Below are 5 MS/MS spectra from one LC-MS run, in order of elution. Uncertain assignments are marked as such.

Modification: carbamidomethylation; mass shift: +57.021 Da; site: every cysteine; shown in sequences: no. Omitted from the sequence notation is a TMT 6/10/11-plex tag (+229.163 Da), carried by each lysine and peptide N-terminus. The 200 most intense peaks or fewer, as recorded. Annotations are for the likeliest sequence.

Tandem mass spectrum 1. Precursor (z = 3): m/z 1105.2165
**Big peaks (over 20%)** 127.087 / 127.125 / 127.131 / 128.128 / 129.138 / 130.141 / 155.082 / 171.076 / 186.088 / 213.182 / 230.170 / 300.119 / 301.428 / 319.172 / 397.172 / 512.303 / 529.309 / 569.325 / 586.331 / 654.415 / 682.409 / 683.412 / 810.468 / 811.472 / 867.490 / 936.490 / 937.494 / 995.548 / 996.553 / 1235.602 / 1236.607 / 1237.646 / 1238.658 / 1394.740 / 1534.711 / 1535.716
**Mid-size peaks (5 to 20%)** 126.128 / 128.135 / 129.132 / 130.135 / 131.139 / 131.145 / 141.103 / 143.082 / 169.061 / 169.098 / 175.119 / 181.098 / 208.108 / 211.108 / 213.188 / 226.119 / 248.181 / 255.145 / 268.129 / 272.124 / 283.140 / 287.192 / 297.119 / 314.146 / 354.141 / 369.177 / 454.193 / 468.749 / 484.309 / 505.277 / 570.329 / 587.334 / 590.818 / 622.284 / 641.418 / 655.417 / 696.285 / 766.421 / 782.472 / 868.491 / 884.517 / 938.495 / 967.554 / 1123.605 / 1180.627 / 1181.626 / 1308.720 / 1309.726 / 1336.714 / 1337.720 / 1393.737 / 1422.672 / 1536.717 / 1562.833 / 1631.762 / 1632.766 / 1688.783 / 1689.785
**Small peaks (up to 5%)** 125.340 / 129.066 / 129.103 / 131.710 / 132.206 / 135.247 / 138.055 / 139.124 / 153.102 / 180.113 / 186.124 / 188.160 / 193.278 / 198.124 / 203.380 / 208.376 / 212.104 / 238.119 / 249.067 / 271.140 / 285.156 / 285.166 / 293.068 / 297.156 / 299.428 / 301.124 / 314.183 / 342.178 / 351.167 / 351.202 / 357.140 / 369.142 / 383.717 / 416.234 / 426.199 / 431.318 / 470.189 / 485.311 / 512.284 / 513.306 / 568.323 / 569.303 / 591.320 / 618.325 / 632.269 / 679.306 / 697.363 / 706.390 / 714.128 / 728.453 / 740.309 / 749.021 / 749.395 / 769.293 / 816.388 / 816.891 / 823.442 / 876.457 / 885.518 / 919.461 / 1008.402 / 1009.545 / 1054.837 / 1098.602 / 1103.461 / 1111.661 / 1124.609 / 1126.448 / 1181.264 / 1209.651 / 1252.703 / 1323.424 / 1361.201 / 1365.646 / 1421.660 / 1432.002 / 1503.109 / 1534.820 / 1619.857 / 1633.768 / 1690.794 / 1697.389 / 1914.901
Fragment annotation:
reporter	126.128
reporter	127.125
reporter	127.131
reporter	128.128
reporter	128.135
reporter	129.132
reporter	129.138
reporter	130.135
reporter	130.141
reporter	131.139
reporter	131.145
y_1	175.119
internal GPA	226.119
intact tag	230.170
internal GPP(+15.99)	268.129
internal GGVG	271.140
internal PQG	283.140
y_6-NH3^2+	285.156
b_1	287.192
internal P(+15.99)GE	300.119
internal P(+15.99)GE iso1	301.124
internal QGQ	314.146
y_3	319.172
internal QGGV	342.178
internal GEP(+15.99)G	357.140
internal PP(+15.99)GE	397.172
internal P(+15.99)GEP(+15.99)G	470.189
a_3	484.309
a_3 iso1	485.311
y_5-NH3	512.284
b_3	512.303
b_3 iso1	513.306
y_5	529.309
y_6-H2O	568.323
y_6-NH3	569.303
b_4	569.325
b_4 iso1	570.329
y_6	586.331
y_6 iso1	587.334
a_5	654.415
a_5 iso1	655.417
b_5	682.409
b_5 iso1	683.412
y_8-CH4SO	766.421
a_6	782.472
b_6	810.468
b_6 iso1	811.472
y_9-CH4SO	823.442
b_7	867.490
b_7 iso1	868.491
y_10-CH4SO	936.490
y_10-CH4SO iso1	937.494
y_10-CH4SO iso2	938.495
a_8	967.554
b_8	995.548
b_8 iso1	996.553
b_9	1123.605
b_9 iso1	1124.609
b_10	1180.627
b_10 iso1	1181.626
a_11	1209.651
y_13-CH4SO	1235.602
y_13-CH4SO iso1	1236.607
b_11	1237.646
b_11 iso1	1238.658
a_12	1308.720
a_12 iso1	1309.726
b_12	1336.714
b_12 iso1	1337.720
b_13	1393.737
b_13 iso1	1394.740
y_15-CH4SO	1421.660
y_15-CH4SO iso1	1422.672
y_16-CH4SO	1534.711
y_16-CH4SO iso1	1535.716
y_16-CH4SO iso2	1536.717
y_17-CH4SO	1631.762
y_17-CH4SO iso1	1632.766
y_17-CH4SO iso2	1633.768
y_18-CH4SO	1688.783
Proposed sequence: GPQGLQGQQGGVGPAGPP(+15.99)GEP(+15.99)GEP(+15.99)GPM(+15.99)GPIGSR (0.15) or GPQGLQGQQGGVGP(+15.99)AGPP(+15.99)GEP(+15.99)GEP(+15.99)GPMGPIGSR (0.10) or GPQGLQGQQGGVGPAGP(+15.99)P(+15.99)GEP(+15.99)GEP(+15.99)GPMGPIGSR (0.10) or GPQGLQGQQGGVGPAGPP(+15.99)GEP(+15.99)GEP(+15.99)GP(+15.99)MGPIGSR (0.10) or something unlisted (0.55)

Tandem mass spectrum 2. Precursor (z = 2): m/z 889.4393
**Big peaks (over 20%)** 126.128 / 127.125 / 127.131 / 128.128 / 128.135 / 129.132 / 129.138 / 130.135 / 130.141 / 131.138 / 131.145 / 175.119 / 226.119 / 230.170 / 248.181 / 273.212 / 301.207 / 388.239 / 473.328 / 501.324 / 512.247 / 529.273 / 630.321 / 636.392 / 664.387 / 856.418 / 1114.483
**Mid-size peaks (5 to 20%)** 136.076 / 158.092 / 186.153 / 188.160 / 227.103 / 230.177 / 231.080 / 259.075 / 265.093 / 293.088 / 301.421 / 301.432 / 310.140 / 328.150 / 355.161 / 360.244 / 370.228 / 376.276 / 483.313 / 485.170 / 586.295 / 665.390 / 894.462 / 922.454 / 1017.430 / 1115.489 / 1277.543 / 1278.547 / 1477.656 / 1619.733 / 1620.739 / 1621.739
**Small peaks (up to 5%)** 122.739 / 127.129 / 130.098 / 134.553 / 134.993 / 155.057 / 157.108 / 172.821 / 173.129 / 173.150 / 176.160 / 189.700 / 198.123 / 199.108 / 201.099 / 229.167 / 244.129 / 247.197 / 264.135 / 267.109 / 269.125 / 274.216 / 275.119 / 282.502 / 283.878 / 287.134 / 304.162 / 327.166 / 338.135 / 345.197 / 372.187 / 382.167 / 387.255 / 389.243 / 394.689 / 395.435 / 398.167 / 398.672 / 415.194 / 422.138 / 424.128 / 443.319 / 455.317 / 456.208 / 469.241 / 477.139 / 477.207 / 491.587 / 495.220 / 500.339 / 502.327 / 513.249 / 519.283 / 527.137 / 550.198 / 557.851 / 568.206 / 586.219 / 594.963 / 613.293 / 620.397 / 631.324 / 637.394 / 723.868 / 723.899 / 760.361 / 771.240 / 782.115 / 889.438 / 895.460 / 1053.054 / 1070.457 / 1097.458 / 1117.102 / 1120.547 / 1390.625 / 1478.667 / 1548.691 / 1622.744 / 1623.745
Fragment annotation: none made
Proposed sequence: no confident match

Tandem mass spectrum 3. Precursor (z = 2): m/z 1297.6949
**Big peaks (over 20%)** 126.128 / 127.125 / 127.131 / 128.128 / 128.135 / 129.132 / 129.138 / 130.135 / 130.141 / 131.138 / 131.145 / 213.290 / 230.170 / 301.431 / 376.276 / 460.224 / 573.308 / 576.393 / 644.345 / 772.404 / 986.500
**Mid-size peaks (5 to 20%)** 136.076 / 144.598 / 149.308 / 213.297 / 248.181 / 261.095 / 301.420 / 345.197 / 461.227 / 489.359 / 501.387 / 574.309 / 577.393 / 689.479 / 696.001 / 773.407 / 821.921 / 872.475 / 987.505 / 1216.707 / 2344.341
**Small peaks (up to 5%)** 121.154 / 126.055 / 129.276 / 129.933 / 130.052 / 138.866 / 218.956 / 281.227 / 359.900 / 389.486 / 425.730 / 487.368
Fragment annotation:
reporter	126.128
reporter	127.125
reporter	127.131
reporter	128.128
reporter	128.135
reporter	129.132
reporter	129.138
reporter	130.135
reporter	130.141
reporter	131.138
reporter	131.145
imm(Y)	136.076
intact tag	230.170
b_1	345.197
y_1	376.276
b_2	460.224
b_2 iso1	461.227
y_2	489.359
b_3	573.308
b_3 iso1	574.309
y_3	576.393
y_3 iso1	577.393
b_4	644.345
y_4	689.479
b_5	772.404
b_5 iso1	773.407
b_7	986.500
b_7 iso1	987.505
y_9	1216.707
Proposed sequence: DDIAQVDYVEPSQNTISLK selected as M+1 (0.99)
Formula: C108[13C]8H187N25[15N]2O39

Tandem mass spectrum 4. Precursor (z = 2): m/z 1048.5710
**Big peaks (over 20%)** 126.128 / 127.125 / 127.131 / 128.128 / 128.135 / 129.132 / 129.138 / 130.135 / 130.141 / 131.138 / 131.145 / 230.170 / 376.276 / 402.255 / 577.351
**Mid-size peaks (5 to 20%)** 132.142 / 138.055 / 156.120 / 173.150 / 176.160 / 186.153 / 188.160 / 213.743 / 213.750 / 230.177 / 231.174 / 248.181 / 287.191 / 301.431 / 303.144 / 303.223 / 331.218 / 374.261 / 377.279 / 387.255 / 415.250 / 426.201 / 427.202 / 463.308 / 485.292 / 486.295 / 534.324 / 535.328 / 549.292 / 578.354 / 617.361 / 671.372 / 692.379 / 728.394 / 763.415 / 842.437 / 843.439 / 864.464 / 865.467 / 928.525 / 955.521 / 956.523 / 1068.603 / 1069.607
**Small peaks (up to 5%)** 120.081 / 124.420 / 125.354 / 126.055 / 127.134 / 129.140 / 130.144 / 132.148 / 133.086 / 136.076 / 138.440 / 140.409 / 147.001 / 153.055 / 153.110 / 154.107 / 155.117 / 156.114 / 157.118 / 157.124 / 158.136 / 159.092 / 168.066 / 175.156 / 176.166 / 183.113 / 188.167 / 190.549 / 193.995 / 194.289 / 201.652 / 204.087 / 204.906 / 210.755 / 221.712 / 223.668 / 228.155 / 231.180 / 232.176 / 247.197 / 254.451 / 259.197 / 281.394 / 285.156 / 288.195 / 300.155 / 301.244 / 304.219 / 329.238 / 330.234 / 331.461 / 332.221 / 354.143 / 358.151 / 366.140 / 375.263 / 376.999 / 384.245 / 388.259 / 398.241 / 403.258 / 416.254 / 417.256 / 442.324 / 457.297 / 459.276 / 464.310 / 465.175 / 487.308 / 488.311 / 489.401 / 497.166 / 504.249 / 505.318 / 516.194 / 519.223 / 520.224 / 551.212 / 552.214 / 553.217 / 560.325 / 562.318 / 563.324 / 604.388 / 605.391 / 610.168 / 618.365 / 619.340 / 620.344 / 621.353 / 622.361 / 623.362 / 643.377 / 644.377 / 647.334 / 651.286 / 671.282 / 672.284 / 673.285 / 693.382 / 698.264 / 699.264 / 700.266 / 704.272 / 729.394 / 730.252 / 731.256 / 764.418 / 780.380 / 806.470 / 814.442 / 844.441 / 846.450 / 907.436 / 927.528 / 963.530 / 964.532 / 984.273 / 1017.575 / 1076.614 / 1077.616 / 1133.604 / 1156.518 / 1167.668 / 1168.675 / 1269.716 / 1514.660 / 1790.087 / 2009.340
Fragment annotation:
reporter	126.128
reporter	127.125
reporter	127.131
reporter	127.134
reporter	128.128
reporter	128.135
reporter	129.132
reporter	129.138
reporter	129.140
reporter	130.135
reporter	130.141
reporter	130.144
reporter	131.138
reporter	131.145
reporter iso1	132.142
reporter iso1	132.148
imm(W)	159.092
intact tag	230.170
intact tag iso1	231.174
intact tag iso2	232.176
internal GNL	285.156
a_1	303.223
b_1	331.218
b_1 iso1	332.221
internal WGN	358.151
a_2	374.261
a_2 iso1	375.263
y_1	376.276
y_1 iso1	377.279
b_2-H2O	384.245
internal GNLL	398.241
b_2	402.255
b_2 iso1	403.258
y_2	463.308
y_2 iso1	464.310
b_3-CH4SO	485.292
b_3-CH4SO iso1	486.295
b_3	549.292
y_3-NH3	560.325
y_3	577.351
y_3 iso1	578.354
b_4-CH4SO	671.372
y_4	692.379
y_4 iso1	693.382
b_5-CH4SO	728.394
b_5-CH4SO iso1	729.394
y_5	763.415
y_5 iso1	764.418
b_6-CH4SO	842.437
b_6-CH4SO iso1	843.439
b_6-CH4SO iso2	844.441
y_6-H2O	846.450
y_6	864.464
y_6 iso1	865.467
b_7-CH4SO	955.521
b_7-CH4SO iso1	956.523
y_7	963.530
y_7 iso1	964.532
b_8-CH4SO	1068.603
b_8-CH4SO iso1	1069.607
y_8	1076.614
y_8 iso1	1077.616
b_9-CH4SO	1167.668
b_9-CH4SO iso1	1168.675
Proposed sequence: TAM(+15.99)WGNLLVTADNSK selected as M+1 (0.98)
Formula: C86[13C]8H153N21[15N]2O28S

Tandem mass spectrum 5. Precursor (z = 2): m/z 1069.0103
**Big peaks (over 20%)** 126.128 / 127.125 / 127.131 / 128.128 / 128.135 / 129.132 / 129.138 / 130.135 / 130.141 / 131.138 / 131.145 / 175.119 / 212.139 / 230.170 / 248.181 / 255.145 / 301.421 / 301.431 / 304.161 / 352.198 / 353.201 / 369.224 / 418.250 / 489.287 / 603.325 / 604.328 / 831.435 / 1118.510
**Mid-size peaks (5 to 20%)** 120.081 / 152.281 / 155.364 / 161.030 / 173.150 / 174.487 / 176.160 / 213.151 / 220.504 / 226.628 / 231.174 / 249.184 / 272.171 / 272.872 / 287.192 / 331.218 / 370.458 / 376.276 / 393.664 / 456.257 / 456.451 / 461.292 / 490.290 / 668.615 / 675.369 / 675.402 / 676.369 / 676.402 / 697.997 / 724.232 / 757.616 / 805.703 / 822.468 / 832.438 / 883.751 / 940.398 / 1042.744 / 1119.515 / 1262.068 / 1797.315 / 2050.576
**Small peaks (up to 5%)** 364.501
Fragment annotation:
imm(F)	120.081
reporter	126.128
reporter	127.125
reporter	127.131
reporter	128.128
reporter	128.135
reporter	129.132
reporter	129.138
reporter	130.135
reporter	130.141
reporter	131.138
reporter	131.145
y_1	175.119
intact tag	230.170
intact tag iso1	231.174
y_2-NH3	255.145
y_2	272.171
b_1	331.218
y_3-NH3	352.198
y_3-NH3 iso1	353.201
y_3	369.224
b_2	418.250
y_4	456.257
a_3	461.292
b_3	489.287
b_3 iso1	490.290
y_5	603.325
y_5 iso1	604.328
b_4	675.369
b_4 iso1	676.369
y_7	831.435
y_7 iso1	832.438
y_10	1118.510
y_10 iso1	1119.515
Proposed sequence: TSAWLDDGDDLDFSPPR selected as M+1 (0.99)
Formula: C91[13C]4H139N22[15N]O33

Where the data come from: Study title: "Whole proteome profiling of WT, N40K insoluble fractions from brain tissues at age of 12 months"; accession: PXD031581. This one is from Mus musculus. Hippocampus extracted with RIPA; insoluble pellet in 8 M urea/2% SDS, in-gel digestion, TMT labeling, basic pH RP-HPLC into 80 fractions, 2.5 h C18 nanoLC gradient, Q Exactive HF data-dependent MS/MS. The sample: run type: fraction series; material: hippocampus; time: 12 months of age; extract: RIPA-insoluble fraction (8 M urea, 2% SDS); tmt mix: wild type and N40K transgenic; fraction: 32. Digested with trypsin. Data were collected with HCD fragmentation on Q Exactive HF.